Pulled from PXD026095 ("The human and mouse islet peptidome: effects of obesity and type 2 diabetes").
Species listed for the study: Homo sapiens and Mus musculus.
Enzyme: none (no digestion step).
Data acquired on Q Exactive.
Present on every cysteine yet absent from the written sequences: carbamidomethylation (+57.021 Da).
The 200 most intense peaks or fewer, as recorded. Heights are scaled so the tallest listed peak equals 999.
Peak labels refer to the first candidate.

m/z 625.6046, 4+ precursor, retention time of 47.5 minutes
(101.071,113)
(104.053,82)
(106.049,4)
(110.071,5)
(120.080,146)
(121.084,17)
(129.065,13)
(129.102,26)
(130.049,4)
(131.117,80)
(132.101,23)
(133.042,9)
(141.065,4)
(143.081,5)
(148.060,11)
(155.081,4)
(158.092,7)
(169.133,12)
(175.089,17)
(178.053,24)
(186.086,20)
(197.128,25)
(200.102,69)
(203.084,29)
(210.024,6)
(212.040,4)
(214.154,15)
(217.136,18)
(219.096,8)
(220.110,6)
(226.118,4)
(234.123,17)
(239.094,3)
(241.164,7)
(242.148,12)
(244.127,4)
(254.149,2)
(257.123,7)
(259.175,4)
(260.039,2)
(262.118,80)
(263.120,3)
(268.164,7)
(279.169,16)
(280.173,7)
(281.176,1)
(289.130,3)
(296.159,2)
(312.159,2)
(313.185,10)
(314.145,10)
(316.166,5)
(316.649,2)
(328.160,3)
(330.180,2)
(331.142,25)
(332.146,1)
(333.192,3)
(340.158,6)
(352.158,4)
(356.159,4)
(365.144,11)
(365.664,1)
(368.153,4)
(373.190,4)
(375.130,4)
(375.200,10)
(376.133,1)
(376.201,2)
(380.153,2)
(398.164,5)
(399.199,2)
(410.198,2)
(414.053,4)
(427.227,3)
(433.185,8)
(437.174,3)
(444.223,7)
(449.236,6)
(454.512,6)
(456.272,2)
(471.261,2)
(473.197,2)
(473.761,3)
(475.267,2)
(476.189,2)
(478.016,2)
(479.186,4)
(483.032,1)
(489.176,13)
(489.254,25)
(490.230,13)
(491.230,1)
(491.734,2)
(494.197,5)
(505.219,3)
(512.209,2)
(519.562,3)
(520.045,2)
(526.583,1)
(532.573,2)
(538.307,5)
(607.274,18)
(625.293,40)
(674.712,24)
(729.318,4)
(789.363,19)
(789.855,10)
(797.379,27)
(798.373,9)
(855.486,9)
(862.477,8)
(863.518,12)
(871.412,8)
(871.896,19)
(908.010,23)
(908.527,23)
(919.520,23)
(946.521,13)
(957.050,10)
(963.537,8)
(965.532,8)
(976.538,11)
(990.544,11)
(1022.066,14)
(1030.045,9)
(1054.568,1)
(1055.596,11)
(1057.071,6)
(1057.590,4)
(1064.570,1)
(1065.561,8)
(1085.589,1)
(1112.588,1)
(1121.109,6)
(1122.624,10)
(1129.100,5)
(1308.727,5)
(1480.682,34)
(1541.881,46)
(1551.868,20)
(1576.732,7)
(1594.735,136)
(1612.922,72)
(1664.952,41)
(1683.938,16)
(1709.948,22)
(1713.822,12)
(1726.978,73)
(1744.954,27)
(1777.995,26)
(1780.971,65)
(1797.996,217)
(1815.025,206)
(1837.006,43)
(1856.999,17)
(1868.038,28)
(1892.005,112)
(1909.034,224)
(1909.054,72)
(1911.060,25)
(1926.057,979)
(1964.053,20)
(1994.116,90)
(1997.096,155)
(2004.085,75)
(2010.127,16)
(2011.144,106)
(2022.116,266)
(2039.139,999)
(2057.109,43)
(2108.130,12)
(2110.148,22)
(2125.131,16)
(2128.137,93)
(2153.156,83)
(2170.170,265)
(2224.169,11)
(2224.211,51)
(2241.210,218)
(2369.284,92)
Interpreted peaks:
mz,ion
131.117,y1
259.175,y2
262.118,b2
375.200,b3
490.230,b4
1541.881,b14
1612.922,b15
538.307,b15(3+)
1726.978,b16
1797.996,b17
1926.057,b18
963.537,b18(2+)
2039.139,b19
2170.170,b20
1085.589,b20(2+)
2241.210,b21
1121.109,b21(2+)
2369.284,b22
241.164,y2-H2O
242.148,y2-NH3
313.185,y3-NH3
444.223,y4-NH3
1551.868,y15-NH3
473.197,b4-NH3
1709.948,b16-NH3
1780.971,b17-NH3
1909.034,b18-NH3
2022.116,b19-NH3
2153.156,b20-NH3
2224.211,b21-NH3
1112.588,b21-NH3(2+)
234.123,a2
2011.144,a19
143.081,int(AA)
158.092,int(AN-CO)
175.089,int(MA-CO)
186.086,int(AN)
200.102,int(AQ)
203.084,int(MA)
244.127,int(DK)
257.123,int(AAN)
314.145,int(NAQ)
316.166,int(LMA)
328.160,int(AAAN)
331.142,int(MAQ)
373.190,int(QLM)
427.227,int(NAQL)
471.261,int(NIDK)
101.071,imm. Q
104.053,imm. M
120.080,imm. F
121.084,imm. F M+1
263.120,b2 M+1
332.146,int(MAQ) M+1
376.201,b3 M+1
491.230,b4 M+1
Peptide candidates: {"FNIDKAKNLRAKAAANAQLMAQI-[-0.9840]": "almost certain"}
Modifications: amidation on the C-terminus; Calculated monoisotopic mass: 2498.3904 Da; Bond coverage: 12 of 22; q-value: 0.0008; From protein: Urocortin-3 (Ucn3, Q924A4); Protein's organism: Mus musculus; Measured neutral mass: 2498.389 Da; Order not shown by the fragments: F1-N2, K5-A14